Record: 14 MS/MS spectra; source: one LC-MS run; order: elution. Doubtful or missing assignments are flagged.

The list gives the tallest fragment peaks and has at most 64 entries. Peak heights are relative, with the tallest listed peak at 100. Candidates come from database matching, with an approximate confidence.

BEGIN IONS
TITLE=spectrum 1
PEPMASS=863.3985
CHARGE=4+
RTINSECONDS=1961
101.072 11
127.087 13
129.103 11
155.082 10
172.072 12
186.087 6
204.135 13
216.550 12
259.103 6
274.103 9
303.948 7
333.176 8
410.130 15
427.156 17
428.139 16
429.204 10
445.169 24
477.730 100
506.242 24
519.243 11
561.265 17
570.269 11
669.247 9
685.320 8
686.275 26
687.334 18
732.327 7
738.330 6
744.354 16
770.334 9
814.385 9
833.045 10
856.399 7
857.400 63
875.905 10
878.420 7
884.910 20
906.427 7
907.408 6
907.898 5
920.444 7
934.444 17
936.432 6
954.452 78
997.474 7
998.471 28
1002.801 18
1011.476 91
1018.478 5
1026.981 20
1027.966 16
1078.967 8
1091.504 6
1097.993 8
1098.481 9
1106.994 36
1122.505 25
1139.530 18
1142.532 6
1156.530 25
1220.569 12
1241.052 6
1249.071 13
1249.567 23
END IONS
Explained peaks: y2 (204.135) | y3 (333.176) | y5 (519.243) | y7 (687.334) | y8 (744.354) | y9 (857.400) | y9++ (429.204) | y10 (954.452) | y10++ (477.730) | y11 (1011.476) | y11++ (506.242) | y12 (1139.530) | y12++ (570.269) | y33+++ (1002.801) | b2 (172.072) | b3 (259.103) | b5 (445.169) | b8 (686.275) | b12 (1098.481) | b20++ (907.408) | b23++ (1027.966) | b25++ (1106.994) | b25+++ (738.330) | b26++ (1156.530) | b27++ (1220.569) | b28++ (1249.071) | b28+++ (833.045) | y1-H2O (129.103) | y10-H2O (936.432) | y12-NH3 (1122.505) | y12-H2O++ (561.265) | b5-H2O (427.156) | b5-NH3 (428.139) | b8-NH3 (669.247) | b25-H2O++ (1097.993) | internal GP-CO (127.087) | internal GP (155.082) | internal QG (186.087) | internal SGE (274.103) | imm. Q (101.072) | b28++ iso1 (1249.567)
Peptide: GNSGEP[Oxidation]GAP[Oxidation]GNKGDTGAKGEP[Oxidation]GATGVQGPP[Oxidation]GPAGEEGK, weak

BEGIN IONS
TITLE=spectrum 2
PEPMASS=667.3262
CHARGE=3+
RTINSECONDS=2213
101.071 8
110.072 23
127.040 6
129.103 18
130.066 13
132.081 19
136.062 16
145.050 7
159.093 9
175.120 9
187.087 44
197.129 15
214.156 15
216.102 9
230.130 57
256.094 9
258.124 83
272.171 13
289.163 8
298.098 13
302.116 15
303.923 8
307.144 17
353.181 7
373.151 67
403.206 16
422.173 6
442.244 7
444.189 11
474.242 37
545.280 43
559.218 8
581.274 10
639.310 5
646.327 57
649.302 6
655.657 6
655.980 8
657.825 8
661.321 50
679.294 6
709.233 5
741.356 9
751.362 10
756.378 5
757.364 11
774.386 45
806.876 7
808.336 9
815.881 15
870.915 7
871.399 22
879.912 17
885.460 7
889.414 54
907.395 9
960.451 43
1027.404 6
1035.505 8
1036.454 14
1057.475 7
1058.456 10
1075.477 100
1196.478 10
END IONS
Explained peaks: y7 (679.294) | y8 (808.336) | y9 (907.395) | y10 (1035.505) | y14++ (751.362) | y15++ (815.881) | y16++ (879.912) | y1-H2O (129.103) | y15-H2O++ (806.876) | y16-H2O++ (870.915) | y16-NH3++ (871.399) | b3-NH3 (353.181) | b8-H2O++ (474.242) | a1 (101.071) | a2 (214.156) | p-H2O+++ (661.321) | imm. H (110.072)
Peptide: QIQESEHIKVEN[Deamidated]GESGSK, moderate

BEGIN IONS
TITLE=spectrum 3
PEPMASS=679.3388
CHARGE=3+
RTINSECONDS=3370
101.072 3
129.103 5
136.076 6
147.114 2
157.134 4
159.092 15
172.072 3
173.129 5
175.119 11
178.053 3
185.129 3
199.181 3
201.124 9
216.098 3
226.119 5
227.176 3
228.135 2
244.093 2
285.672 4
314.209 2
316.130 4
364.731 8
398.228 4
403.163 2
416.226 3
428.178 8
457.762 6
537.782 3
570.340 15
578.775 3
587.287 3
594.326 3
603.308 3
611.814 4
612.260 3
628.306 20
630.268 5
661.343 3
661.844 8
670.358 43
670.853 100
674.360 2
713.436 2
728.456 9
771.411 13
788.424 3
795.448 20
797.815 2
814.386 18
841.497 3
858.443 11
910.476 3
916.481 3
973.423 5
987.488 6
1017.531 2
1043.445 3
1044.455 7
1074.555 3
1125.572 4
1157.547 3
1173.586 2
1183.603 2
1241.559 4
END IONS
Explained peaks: y1 (175.119) | y5 (570.340) | y5++ (285.672) | y7 (795.448) | y7++ (398.228) | y8 (910.476) | y10 (1125.572) | y11++ (611.814) | b4 (416.226) | b6 (628.306) | b7 (814.386) | b11 (1241.559) | internal PSQD (428.178) | imm. Q (101.072) | imm. W (159.092)
Peptide: RASTPDWPSQDPQPGLQR, strong

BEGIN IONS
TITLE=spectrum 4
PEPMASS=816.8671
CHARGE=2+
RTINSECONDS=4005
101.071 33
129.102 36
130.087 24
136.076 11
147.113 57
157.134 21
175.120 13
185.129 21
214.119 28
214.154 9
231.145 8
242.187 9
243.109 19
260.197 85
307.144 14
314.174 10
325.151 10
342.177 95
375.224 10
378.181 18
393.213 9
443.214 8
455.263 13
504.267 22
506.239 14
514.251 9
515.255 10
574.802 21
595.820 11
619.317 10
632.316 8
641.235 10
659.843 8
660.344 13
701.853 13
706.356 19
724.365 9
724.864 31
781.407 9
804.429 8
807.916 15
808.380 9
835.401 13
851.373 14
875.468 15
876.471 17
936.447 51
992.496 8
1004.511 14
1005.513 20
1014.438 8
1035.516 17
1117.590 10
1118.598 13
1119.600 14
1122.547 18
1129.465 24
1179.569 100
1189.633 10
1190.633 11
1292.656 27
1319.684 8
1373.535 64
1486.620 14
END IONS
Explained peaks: y1 (147.113) | y2 (260.197) | y3 (375.224) | y4 (504.267) | y8 (992.496) | y9++ (574.802) | y10++ (632.316) | b5 (641.235) | b7 (851.373) | b8 (1014.438) | b9 (1129.465) | b11 (1373.535) | b12 (1486.620) | y1-H2O (129.102) | y1-NH3 (130.087) | y2-H2O (242.187) | imm. Y (136.076)
Peptide: C[Pyro-carbamidomethyl]PEDRPIYDEDLK, moderate

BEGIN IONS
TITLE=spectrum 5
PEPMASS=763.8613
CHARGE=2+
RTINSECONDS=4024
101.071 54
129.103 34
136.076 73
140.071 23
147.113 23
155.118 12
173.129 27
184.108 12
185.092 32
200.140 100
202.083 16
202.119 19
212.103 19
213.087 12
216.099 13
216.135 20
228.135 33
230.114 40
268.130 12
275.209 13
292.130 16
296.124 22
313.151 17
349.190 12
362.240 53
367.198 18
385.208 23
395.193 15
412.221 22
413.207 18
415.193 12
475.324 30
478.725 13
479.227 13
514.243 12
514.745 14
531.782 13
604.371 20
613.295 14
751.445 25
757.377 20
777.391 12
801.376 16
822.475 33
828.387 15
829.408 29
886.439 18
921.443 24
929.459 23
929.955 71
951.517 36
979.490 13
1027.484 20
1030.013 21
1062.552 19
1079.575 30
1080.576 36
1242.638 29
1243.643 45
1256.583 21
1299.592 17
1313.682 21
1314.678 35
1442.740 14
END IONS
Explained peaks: none made
Peptide: not identified

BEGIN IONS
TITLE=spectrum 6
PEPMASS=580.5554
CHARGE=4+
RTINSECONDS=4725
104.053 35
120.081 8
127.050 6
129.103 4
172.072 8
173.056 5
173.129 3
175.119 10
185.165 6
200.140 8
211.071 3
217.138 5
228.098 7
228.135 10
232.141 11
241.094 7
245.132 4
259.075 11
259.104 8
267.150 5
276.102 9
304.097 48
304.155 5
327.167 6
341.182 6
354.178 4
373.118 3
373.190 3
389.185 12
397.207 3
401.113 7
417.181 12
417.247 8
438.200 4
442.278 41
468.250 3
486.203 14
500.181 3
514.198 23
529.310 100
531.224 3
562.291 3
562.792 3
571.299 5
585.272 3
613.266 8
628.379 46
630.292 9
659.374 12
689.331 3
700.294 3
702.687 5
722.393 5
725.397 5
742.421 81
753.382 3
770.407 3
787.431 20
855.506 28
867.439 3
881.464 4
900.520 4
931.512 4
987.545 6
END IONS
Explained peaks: y1 (175.119) | y12++ (689.331) | y13++ (753.382) | y15++ (867.439) | y18+++ (702.687) | b3 (373.190) | a2 (185.165) | imm. M (104.053)
Peptide: IVC[Carbamidomethyl]LVLDKSGSMLNDDRLNR picked at isotope +1, weak

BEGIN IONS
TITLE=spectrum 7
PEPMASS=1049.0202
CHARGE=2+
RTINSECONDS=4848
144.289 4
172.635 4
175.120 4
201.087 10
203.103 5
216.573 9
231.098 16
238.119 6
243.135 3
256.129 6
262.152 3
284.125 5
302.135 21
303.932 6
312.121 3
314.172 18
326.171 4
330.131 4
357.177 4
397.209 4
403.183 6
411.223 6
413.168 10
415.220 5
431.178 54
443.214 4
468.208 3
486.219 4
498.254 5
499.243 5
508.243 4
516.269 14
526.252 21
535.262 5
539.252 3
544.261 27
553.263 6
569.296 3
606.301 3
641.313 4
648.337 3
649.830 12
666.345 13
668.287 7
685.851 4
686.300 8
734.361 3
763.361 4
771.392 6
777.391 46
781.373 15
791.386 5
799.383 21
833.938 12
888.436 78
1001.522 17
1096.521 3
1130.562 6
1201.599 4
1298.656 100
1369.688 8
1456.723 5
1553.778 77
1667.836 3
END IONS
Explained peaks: y1 (175.120) | y2 (262.152) | y4 (535.262) | y5 (606.301) | y7 (734.361) | y8 (791.386) | y9 (888.436) | y10 (1001.522) | y11 (1130.562) | y12 (1201.599) | y13 (1298.656) | y13++ (649.830) | y14 (1369.688) | y15 (1456.723) | y16 (1553.778) | y16++ (777.391) | y17++ (833.938) | b2 (231.098) | b3 (302.135) | b4 (431.178) | b5 (544.261) | b6 (641.313) | b8 (799.383) | b11 (1096.521) | b3-H2O (284.125) | b4-H2O (413.168) | b5-H2O (526.252) | b8-H2O (781.373) | a2 (203.103) | a4 (403.183) | a5 (516.269) | a8 (771.392) | internal EA (201.087) | internal PSA-H2O (238.119) | internal EL (243.135) | internal PSA (256.129) | internal EAE-H2O (312.121) | internal AEL (314.172) | internal EAE (330.131) | internal ELPG (397.209) | internal AELP (411.223) | internal EAEL (443.214) | internal PSAPAE (553.263)
Peptide: TEAELPSAPAELPGGAAC[Carbamidomethyl]LSR, very strong

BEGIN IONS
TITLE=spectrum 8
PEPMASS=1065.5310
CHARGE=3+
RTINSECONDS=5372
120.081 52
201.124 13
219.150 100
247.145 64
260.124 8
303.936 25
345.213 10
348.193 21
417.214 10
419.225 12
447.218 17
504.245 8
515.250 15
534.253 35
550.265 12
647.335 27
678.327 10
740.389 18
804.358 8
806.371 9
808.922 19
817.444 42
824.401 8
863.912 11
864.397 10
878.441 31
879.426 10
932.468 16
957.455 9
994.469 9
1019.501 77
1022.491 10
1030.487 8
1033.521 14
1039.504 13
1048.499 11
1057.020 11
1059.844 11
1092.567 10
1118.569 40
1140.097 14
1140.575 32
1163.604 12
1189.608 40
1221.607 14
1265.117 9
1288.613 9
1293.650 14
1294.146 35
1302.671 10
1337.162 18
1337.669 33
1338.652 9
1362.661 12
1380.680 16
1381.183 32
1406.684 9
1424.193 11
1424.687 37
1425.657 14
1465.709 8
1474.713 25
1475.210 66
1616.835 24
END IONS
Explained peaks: y4 (447.218) | y5 (534.253) | y6 (647.335) | y8 (817.444) | y9 (932.468) | y10 (1019.501) | y11 (1118.569) | y12 (1189.608) | y21++ (1033.521) | y24++ (1140.097) | y25++ (1221.607) | y27++ (1293.650) | y28++ (1337.162) | y29++ (1380.680) | y30++ (1424.193) | y31++ (1474.713) | b2 (247.145) | b3 (348.193) | b17++ (824.401) | y31-H2O++ (1465.709) | b4-H2O (417.214) | b5-H2O (504.245) | b14-H2O (1338.652) | b21-H2O++ (994.469) | b22-NH3++ (1030.487) | a2 (219.150) | p-NH3+++ (1059.844) | internal VT (201.124) | imm. F (120.081) | y27++ iso1 (1294.146) | y28++ iso1 (1337.669) | y29++ iso1 (1381.183) | y30++ iso1 (1424.687) | y31++ iso1 (1475.210)
Peptide: FVTSSSGSYGGVR[Methyl]GGSFSGTLAVSDGLLSGNEK, moderate

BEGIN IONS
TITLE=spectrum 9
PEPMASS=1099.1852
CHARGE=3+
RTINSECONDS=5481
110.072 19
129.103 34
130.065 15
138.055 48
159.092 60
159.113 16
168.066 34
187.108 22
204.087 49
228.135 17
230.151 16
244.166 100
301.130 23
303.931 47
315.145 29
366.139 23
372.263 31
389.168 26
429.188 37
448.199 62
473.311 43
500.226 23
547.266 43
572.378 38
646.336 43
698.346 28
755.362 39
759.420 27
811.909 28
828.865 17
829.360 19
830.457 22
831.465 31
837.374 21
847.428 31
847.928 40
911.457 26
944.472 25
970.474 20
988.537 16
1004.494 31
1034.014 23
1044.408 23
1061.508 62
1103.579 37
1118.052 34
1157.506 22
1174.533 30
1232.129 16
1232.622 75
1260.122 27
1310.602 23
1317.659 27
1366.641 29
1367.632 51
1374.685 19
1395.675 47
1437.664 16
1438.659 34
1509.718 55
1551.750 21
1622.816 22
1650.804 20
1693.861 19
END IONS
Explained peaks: y2 (244.166) | y3 (372.263) | y4 (473.311) | y5 (572.378) | y9 (988.537) | y10 (1103.579) | y11 (1232.622) | y12 (1395.675) | y12++ (698.346) | y13 (1509.718) | y13++ (755.362) | y14 (1622.816) | y14++ (811.909) | y15 (1693.861) | y15++ (847.428) | y16++ (911.457) | y17++ (1004.494) | y18++ (1061.508) | y19++ (1118.052) | y22++ (1260.122) | b2 (187.108) | b4 (389.168) | b11 (1174.533) | y1-H2O (129.103) | b10-NH3 (1044.408) | b11-NH3 (1157.506) | a2 (159.113) | internal NL (228.135) | internal TK (230.151) | internal NW (301.130) | internal WQ (315.145) | internal NWQ (429.188) | internal NWQA (500.226) | imm. W (159.092) | y15++ iso1 (847.928)
Peptide: VSDSC[Carbamidomethyl]NNGNLINWQALNYEDN[Ammonia-loss]GYVVTKPK, moderate

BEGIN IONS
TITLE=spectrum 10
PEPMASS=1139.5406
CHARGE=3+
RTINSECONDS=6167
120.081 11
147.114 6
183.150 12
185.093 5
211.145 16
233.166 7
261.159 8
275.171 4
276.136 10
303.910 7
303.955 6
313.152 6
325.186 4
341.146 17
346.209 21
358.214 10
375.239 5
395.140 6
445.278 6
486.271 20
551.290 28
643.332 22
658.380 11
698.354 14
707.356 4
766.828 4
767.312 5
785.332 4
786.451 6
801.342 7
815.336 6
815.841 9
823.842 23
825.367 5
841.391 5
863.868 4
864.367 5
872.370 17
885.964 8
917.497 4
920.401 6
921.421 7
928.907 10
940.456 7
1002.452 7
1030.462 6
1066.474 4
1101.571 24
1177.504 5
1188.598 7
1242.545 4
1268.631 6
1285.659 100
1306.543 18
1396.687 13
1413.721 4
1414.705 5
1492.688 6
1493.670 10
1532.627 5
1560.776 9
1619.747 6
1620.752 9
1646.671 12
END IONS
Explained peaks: y1 (147.114) | y2 (275.171) | y3 (346.209) | y4 (445.278) | y7 (786.451) | y8 (917.497) | y10 (1101.571) | y10++ (551.290) | y11 (1188.598) | y12 (1285.659) | y12++ (643.332) | y13 (1413.721) | y13++ (707.356) | y14 (1560.776) | y16++ (885.964) | b2 (261.159) | b8 (1030.462) | b9 (1177.504) | b10 (1306.543) | b12 (1532.627) | b12++ (766.828) | b13 (1646.671) | b13++ (823.842) | b14++ (872.370) | b15++ (928.907) | b16++ (1002.452) | b17++ (1066.474) | y12-NH3 (1268.631) | y13-NH3 (1396.687) | y13-H2O++ (698.354) | b10-CH4SO (1242.545) | b13-NH3++ (815.336) | b14-NH3++ (863.868) | b15-NH3++ (920.401) | a2 (233.166) | internal PL-CO (183.150) | internal PS (185.093) | internal PL (211.145) | internal FQ (276.136) | internal QPS (313.152) | internal NPL (325.186) | internal PEN (341.146) | internal PLF (358.214) | internal PLFQ (486.271) | imm. F (120.081) | b13-NH3++ iso1 (815.841) | b14-NH3++ iso1 (864.367)
Peptide: FILDGW[Dioxidation]HEM[Oxidation]EPENPLFQPSPSMNNLVAQK, moderate

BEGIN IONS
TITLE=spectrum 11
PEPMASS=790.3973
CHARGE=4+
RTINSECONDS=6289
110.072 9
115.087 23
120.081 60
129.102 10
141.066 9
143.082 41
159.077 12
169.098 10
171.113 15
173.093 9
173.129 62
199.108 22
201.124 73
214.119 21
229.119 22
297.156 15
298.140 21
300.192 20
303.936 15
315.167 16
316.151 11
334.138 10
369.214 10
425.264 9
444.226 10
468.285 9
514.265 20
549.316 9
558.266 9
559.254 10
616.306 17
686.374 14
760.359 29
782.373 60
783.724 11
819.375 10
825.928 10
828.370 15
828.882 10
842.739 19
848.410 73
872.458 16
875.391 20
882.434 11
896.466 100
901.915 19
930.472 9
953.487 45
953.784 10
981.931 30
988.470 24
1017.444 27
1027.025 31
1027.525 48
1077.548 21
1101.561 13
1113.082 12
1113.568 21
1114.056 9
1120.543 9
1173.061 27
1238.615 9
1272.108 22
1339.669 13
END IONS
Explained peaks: y4 (549.316) | y5 (686.374) | y6 (872.458) | y19++ (1173.061) | y19+++ (782.373) | y21++ (1272.108) | y21+++ (848.410) | b2 (201.124) | b3 (300.192) | a2 (173.129) | internal VES-H2O (298.140) | internal VES (316.151) | imm. H (110.072) | imm. F (120.081)
Peptide: SLVESVPTPSMNKESNVEEEVWHFLRN picked at isotope +1, strong

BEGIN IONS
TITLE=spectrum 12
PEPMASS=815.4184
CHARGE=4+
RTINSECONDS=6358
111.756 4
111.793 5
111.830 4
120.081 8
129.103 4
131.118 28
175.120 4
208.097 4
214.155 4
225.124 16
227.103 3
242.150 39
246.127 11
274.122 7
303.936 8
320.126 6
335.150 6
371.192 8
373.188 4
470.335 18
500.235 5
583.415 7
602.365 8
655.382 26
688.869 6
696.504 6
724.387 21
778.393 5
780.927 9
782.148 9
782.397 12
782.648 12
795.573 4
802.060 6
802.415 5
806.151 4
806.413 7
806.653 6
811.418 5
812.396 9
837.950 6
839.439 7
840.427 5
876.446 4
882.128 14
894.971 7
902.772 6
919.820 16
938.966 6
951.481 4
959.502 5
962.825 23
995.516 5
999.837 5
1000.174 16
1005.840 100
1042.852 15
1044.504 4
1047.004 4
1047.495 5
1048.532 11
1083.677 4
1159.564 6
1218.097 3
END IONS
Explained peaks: y1 (175.120) | y6 (602.365) | y13++ (688.869) | y14++ (724.387) | y15++ (780.927) | y16++ (837.950) | y17++ (894.971) | y18++ (959.502) | y23+++ (839.439) | y24+++ (882.128) | y25+++ (919.820) | y26+++ (962.825) | y27+++ (1005.840) | y28+++ (1048.532) | b2 (242.150) | b3 (371.192) | b4 (500.235) | b2-NH3 (225.124) | a2 (214.155) | imm. F (120.081)
Peptide: LQEEIQLREEAENNLAAFRADVDAATLAR picked at isotope +2, moderate; LQEEIQ[Deamidated]LREEAENNLAAFRADVDAATLAR picked at isotope +1, very weak; LQEEIQLREEAEN[Deamidated]NLAAFRADVDAATLAR picked at isotope +1, very weak
A deamidated peptide is hard to tell from a heavier isotope of the unmodified one.

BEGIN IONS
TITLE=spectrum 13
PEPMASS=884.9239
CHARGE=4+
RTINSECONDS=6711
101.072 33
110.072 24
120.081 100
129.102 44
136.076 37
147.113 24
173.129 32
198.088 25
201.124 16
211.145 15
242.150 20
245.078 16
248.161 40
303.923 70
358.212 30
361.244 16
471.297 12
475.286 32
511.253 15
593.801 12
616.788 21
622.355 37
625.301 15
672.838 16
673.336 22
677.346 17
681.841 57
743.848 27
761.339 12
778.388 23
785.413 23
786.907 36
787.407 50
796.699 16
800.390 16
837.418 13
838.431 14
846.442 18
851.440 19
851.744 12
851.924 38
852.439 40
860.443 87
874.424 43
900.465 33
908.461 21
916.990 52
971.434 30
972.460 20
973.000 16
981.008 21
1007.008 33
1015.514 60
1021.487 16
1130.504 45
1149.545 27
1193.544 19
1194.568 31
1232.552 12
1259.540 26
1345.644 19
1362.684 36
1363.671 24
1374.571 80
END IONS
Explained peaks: y1 (147.113) | y2 (248.161) | y3 (361.244) | y4 (475.286) | y5 (622.355) | y6 (785.413) | y9 (1130.504) | y10 (1259.540) | y11 (1374.571) | b7 (837.418) | b10++ (625.301) | b11 (1362.684) | b11++ (681.841) | b13++ (786.907) | b14++ (860.443) | b15++ (916.990) | b16++ (981.008) | y1-H2O (129.102) | b10-NH3 (1232.552) | b10-NH3++ (616.788) | b11-NH3 (1345.644) | b11-H2O++ (672.838) | b11-NH3++ (673.336) | b13-NH3++ (778.388) | b14-H2O++ (851.440) | b14-NH3++ (851.924) | b15-NH3++ (908.461) | b17-H2O++ (1015.514) | a1 (101.072) | internal SI-CO (173.129) | internal SI (201.124) | internal IP (211.145) | internal LQ (242.150) | internal DE (245.078) | internal PLF (358.212) | internal IPLF (471.297) | imm. H (110.072) | imm. F (120.081) | imm. Y (136.076) | b13++ iso1 (787.407)
Peptide: QC[Carbamidomethyl]QHAIVFQHIPLFLQSIDEDDDYFNLTK picked at isotope +2, moderate; QC[Carbamidomethyl]QHAIVFQHIPLFLQ[Deamidated]SIDEDDDYFNLTK picked at isotope +1, very weak
A deamidated peptide is hard to tell from a heavier isotope of the unmodified one.

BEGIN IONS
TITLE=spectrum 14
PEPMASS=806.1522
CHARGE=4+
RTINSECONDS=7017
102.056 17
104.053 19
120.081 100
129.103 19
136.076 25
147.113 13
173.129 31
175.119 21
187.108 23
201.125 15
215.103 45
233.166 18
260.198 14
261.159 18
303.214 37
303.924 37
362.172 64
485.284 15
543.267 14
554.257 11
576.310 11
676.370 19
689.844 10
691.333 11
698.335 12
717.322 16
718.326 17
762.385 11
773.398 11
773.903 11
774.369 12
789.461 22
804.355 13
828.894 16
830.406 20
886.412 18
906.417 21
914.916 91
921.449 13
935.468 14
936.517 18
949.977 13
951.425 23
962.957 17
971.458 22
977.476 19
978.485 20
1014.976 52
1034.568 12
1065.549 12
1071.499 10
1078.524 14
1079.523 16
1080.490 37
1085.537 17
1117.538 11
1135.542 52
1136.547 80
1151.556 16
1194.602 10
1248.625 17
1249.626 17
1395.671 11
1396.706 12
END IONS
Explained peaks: y1 (147.113) | y2 (260.198) | y6 (676.370) | y7 (789.461) | y8 (936.517) | y9 (1065.549) | y10 (1194.602) | b9 (1034.568) | b18++ (1078.524) | y1-H2O (129.103) | b13-H2O++ (762.385) | imm. E (102.056) | imm. M (104.053) | imm. F (120.081) | imm. Y (136.076)
Peptide: LAHHLVSLYYQSEEQVEEEFLDMAVLK picked at isotope +1, moderate; LAHHLVSLYYQSEEQ[Deamidated]VEEEFLDMAVLK, very weak; LAHHLVSLYYQ[Deamidated]SEEQVEEEFLDMAVLK, very weak
A deamidated peptide is hard to tell from a heavier isotope of the unmodified one.

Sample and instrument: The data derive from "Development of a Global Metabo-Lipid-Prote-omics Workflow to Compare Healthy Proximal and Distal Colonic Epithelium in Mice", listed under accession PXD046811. The sample material stems from Mus musculus. Recorded for this sample: genotype: wild type; health: healthy. Protein digestion was performed with trypsin. Instrument: Q Exactive HF-X (fragmentation by HCD).